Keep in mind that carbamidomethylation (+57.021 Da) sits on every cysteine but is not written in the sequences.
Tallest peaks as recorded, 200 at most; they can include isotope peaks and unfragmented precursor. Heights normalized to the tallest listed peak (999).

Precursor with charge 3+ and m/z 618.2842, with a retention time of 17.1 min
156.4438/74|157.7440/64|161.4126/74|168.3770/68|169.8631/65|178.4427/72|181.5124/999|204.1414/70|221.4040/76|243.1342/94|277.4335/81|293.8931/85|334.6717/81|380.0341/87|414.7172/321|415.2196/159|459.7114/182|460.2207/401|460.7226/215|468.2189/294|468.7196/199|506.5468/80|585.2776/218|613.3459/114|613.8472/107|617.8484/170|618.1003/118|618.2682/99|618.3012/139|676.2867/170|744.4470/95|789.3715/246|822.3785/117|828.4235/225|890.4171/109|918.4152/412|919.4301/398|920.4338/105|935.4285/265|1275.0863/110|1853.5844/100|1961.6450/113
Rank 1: EAQKGTSSELAGM[Oxidation]ADDAR
Assignment confidence: 0.60
Measured neutral mass: 1851.831 Da
Ion assignments: 935.4285 (y9) | 468.2189 (y9(2+)) | 789.3715 (b8) | 918.4152 (b9) | 459.7114 (b9(2+)) | 890.4171 (a9) | 468.7196 (y9(2+) M+1)

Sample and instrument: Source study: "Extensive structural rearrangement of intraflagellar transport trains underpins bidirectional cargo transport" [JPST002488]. Taxon: Chlamydomonas reinhardtii. Conditions of this sample: strain: CC-4422 (dhc1b-3, mt+); genotype: dhc1b-3 temperature-sensitive dynein-2 heavy chain mutant; material: cilia; treatment: 34 °C for 10 hours, in situ DSSO cross-linking; medium: Tris-acetate-phosphate (TAP); extract: DSSO cross-linked peptides, size exclusion chromatography fraction; fraction: SEC A2. Digestion protease: trypsin. The data come from Orbitrap Eclipse.